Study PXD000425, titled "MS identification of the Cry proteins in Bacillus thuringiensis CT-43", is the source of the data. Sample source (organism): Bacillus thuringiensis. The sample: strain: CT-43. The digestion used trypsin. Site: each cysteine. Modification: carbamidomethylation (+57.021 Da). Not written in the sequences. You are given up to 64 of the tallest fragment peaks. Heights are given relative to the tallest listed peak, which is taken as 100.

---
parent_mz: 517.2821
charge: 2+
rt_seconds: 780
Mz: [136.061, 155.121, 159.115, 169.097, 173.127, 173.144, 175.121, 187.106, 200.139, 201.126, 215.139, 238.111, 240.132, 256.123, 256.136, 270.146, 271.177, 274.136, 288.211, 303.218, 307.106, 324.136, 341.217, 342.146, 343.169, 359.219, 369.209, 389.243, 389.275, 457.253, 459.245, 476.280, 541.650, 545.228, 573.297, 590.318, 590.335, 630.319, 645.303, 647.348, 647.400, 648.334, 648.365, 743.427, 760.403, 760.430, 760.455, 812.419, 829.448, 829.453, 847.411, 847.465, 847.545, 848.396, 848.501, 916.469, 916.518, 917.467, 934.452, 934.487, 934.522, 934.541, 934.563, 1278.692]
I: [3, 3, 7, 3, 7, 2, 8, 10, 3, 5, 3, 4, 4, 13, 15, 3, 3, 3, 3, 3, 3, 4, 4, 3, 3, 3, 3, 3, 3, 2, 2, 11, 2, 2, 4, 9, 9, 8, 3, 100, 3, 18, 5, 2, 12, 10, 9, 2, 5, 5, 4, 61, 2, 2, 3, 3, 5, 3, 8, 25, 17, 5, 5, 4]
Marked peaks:
159.115 a2
169.097 b2-H2O
175.121 y1
187.106 b2
215.139 TI internal
271.177 y2-NH3
274.136 b3
369.209 b4-H2O
459.245 y9-NH3^2+
476.280 y4
573.297 y5-NH3
590.318 y5
630.319 y6-NH3
647.348 y6
760.430 y7
829.453 y8-H2O
847.465 y8
916.469 y9-H2O
917.467 y9-NH3
934.487 y9
Proposed peptide: VSSIGNSTIR
Posterior probability: 50%
Next best: VSSLGNSTIR (50%)